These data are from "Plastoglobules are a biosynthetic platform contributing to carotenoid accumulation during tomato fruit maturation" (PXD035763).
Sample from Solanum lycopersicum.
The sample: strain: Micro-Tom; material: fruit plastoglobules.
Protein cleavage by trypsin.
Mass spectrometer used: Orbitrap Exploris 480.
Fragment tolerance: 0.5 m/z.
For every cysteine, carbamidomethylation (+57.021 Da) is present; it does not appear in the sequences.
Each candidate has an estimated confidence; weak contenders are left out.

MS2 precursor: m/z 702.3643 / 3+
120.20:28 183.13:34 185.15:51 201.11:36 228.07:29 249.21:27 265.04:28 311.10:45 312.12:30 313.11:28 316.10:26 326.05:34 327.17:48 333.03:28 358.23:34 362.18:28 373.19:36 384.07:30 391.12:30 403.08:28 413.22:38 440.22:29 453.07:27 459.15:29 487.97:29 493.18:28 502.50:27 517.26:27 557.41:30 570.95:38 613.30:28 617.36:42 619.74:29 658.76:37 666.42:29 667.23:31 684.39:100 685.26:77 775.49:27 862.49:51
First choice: VLNLEEGGAFNVSSAEDILK
Est. probability: 0.90
Close rivals: n/a
Elemental formula: C92H149N23O33
Calculated monoisotopic mass: 2104.0688 Da
Precursor error: +1.1 ppm
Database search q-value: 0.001
Protein match: Glutaredoxin-dependent peroxiredoxin (LOC104644379, A0A3Q7ILP6)
Location: 207-226
Species: Solanum lycopersicum
Order not shown by the fragments: V1-N3, E5-V12, S14-A15, E16-D17, I18-K20
Assigned peaks:
a2	185.15
b3	327.17
y3	373.19
b4	440.22
b12-H2O++	613.30
y5	617.36
y7	775.49
y8	862.49